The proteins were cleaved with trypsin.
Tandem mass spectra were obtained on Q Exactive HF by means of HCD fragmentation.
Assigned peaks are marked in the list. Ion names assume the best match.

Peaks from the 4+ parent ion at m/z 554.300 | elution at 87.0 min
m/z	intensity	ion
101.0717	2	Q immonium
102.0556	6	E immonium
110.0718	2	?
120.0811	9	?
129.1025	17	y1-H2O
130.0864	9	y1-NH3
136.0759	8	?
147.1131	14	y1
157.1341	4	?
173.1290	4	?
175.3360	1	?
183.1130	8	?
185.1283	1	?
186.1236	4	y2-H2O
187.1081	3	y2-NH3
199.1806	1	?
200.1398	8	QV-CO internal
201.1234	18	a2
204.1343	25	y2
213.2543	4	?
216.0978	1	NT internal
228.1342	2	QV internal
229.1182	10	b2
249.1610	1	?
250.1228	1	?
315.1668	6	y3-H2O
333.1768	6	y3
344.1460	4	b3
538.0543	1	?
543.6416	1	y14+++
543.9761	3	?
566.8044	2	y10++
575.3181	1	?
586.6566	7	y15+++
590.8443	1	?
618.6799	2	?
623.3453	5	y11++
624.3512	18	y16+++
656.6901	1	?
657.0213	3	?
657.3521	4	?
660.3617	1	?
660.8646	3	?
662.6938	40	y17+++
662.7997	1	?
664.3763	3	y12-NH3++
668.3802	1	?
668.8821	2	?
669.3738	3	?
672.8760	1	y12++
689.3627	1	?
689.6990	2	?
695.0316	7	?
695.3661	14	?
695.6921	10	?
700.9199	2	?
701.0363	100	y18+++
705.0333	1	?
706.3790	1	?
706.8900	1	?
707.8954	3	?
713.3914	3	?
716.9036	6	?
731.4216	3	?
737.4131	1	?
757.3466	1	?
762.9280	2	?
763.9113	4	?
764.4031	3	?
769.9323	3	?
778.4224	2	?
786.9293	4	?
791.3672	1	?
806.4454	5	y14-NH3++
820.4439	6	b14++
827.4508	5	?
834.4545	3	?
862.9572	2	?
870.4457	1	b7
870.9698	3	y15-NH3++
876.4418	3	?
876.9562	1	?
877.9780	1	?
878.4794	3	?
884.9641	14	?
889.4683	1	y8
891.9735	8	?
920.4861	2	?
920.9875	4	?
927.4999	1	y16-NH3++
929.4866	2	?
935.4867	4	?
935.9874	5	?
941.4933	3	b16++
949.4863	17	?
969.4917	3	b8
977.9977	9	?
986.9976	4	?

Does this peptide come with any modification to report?
No.

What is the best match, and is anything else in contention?
IDDLERQVLSRVNTLEEGK (confidence 0.99)